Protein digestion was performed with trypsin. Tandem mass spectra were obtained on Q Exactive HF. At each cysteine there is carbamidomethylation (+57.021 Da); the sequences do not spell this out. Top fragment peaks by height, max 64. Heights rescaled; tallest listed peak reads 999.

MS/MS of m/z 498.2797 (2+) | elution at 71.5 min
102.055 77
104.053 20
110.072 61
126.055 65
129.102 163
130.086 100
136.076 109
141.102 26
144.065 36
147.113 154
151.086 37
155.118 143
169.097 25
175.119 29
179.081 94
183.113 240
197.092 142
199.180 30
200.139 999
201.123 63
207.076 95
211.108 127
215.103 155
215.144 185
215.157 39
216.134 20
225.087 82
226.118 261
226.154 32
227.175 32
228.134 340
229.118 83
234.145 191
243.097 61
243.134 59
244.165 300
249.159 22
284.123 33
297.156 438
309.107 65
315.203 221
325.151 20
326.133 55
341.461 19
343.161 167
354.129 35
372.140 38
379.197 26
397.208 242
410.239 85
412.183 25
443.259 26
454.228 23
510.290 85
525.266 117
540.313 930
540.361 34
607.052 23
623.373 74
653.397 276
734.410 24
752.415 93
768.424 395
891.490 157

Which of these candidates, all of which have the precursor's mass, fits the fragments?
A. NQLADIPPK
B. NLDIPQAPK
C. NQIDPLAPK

NLDIPQAPK (B).

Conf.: 99%
Fragment annotation: 129.102 = y1-H2O | 130.086 = y1-NH3 | 141.102 = int. AP-CO | 147.113 = y1 | 169.097 = int. AP | 200.139 = a2 | 201.123 = int. LD-CO | 211.108 = b2-NH3 | 226.118 = int. PQ | 226.154 = y2-H2O | 228.134 = b2 | 229.118 = int. LD | 244.165 = y2 | 297.156 = int. PQA | 315.203 = y3 | 325.151 = b3-H2O | 326.133 = b3-NH3 | 343.161 = b3 | 410.239 = int. IPQA | 443.259 = y4 | 454.228 = int. DIPQ | 540.313 = y5 | 653.397 = y6 | 768.424 = y7